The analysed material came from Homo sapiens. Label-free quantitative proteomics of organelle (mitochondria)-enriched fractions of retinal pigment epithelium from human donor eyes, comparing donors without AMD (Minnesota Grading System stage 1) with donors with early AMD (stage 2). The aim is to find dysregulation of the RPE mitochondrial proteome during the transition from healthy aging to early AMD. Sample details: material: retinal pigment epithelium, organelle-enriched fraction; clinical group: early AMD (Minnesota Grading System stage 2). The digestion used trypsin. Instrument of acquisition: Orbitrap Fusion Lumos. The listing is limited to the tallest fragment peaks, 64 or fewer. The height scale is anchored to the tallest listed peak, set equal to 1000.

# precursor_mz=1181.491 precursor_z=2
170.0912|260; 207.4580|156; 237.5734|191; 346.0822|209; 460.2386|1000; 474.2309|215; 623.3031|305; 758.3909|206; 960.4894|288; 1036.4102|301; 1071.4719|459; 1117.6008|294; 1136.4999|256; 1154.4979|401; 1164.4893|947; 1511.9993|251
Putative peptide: NMDDYEDFDEKHSIYPSEK
Certainty: low, 60%
Other contenders: none found
Precursor neutral mass: 2360.967 Da
Fragment matches: y4 (460.24), y5 (623.30), y8 (960.49)